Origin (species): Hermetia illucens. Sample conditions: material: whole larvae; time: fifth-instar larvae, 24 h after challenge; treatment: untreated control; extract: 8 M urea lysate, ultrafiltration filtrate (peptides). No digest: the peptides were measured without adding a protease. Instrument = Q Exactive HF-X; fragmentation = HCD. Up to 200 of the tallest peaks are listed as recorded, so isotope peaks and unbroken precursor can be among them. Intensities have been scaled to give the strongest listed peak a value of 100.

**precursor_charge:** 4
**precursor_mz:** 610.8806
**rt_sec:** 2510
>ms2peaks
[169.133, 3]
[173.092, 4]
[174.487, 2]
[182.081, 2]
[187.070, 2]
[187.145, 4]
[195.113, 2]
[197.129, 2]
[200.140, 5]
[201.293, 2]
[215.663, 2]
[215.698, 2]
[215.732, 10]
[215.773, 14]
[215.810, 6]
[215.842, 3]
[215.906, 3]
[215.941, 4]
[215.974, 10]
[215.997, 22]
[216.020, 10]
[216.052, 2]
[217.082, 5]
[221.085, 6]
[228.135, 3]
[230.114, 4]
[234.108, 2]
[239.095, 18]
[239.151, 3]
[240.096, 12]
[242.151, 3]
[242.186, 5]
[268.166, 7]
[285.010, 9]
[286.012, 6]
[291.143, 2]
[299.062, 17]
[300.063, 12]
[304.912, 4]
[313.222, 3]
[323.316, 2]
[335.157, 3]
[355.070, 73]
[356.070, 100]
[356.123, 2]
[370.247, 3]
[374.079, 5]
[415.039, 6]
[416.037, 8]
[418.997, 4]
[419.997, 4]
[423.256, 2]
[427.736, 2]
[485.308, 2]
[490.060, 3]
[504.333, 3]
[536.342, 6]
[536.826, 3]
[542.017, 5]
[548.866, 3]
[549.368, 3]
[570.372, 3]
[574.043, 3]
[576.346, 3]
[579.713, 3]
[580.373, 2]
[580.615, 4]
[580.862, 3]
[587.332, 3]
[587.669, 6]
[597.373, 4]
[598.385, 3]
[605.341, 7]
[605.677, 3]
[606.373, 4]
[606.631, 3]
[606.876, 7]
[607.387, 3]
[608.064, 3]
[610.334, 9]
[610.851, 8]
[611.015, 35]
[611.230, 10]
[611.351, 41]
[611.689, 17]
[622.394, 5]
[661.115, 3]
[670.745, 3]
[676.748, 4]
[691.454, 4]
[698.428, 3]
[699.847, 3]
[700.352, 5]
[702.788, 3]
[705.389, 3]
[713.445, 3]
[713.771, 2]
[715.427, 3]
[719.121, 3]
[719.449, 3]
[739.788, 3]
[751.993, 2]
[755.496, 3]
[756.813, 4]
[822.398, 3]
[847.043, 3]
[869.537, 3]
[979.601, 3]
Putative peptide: ATLKAISIRLKSVKNIQKITQS (confidence 0.90)
PTMs: none; Chemical formula: C108H198N32O31; Monoisotopic mass: 2439.4901 Da; Precursor mass error: +1.3 ppm; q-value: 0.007; Stretches of unproven order: A1-T2, K4-A5, S7-V13, K18-I19, Q21-S22
Assigned peaks: y2 234.108 | y3 335.157 | y5 576.346 | y19³⁺ 719.121 | y20³⁺ 756.813 | b2 173.092 | b5 485.308 | b6 598.385 | b13²⁺ 691.454 | b14²⁺ 755.496 | b15³⁺ 542.017 | b16³⁺ 579.713 | b17³⁺ 622.394 | b19³⁺ 702.788 | y2-NH3 217.082 | y15-H2O²⁺ 869.537 | b3-H2O 268.166 | b6-H2O 580.373 | precursor-H2O⁴⁺ 606.373 | precursor-NH3⁴⁺ 606.631 | precursor-NH3⁴⁺ 13C 606.876 | y19³⁺ 13C 719.449